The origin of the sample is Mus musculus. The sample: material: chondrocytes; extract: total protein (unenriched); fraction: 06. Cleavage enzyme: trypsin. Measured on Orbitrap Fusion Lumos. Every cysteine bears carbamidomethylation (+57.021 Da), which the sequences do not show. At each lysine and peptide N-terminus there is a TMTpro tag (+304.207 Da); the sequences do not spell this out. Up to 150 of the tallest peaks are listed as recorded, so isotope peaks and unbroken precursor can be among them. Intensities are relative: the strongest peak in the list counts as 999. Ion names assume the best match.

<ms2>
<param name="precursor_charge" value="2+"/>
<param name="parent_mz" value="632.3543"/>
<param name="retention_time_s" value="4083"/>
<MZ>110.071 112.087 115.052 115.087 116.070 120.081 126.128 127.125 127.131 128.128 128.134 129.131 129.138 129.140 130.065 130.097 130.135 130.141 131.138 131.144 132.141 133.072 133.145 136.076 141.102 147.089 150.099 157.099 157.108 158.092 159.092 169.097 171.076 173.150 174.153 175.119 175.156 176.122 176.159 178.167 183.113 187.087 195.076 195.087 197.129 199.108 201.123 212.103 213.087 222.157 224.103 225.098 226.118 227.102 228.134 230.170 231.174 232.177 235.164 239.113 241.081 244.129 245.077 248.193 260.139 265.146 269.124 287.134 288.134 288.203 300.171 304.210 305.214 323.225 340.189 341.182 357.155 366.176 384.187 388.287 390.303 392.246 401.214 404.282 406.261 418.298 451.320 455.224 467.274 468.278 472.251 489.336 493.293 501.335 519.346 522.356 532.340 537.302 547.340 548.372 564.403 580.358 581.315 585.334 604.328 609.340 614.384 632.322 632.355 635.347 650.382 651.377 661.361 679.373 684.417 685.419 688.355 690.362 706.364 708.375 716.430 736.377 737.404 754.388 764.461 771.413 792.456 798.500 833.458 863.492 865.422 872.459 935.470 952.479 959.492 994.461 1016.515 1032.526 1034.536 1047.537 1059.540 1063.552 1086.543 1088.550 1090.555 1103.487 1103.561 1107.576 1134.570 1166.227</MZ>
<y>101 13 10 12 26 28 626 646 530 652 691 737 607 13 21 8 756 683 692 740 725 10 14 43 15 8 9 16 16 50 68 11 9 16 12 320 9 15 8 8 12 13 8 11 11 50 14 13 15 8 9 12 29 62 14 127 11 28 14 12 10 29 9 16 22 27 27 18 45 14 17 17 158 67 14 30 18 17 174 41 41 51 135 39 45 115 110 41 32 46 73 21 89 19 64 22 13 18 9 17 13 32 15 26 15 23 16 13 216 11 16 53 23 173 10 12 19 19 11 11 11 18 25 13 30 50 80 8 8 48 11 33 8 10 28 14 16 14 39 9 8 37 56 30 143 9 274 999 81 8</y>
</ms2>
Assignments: 175.119 is y1 | 401.214 is y3 | 472.251 is y4 | 585.334 is y5 | 771.413 is y6 | 872.459 is y7 | 392.246 is b1 | 493.293 is b2 | 679.373 is b3 | 792.456 is b4 | 863.492 is b5 | 157.108 is y1-H2O | 158.092 is y1-NH3 | 287.134 is y2-NH3 | 384.187 is y3-NH3 | 455.224 is y4-NH3 | 754.388 is y6-NH3 | 661.361 is b3-H2O | 651.377 is a3 | 764.461 is a4 | 632.355 is precursor²⁺ | 112.087 is immonium R-NH3 | 159.092 is immonium W | 305.214 is tag ion | 126.128 is tag reporter | 127.125 is tag reporter | 127.131 is tag reporter | 128.128 is tag reporter | 128.134 is tag reporter | 129.131 is tag reporter | 129.138 is tag reporter | 129.140 is tag reporter | 130.135 is tag reporter | 130.141 is tag reporter | 131.138 is tag reporter | 131.144 is tag reporter | 132.141 is tag reporter | 133.145 is tag reporter | 176.122 is y1 13C
Candidates, best first:
  STWLAPER	confident, 99%
Modified residues: only the fixed ones
Formula: C51[13C]7H91N13[15N]2O16
Calculated mass: 1262.6944 Da
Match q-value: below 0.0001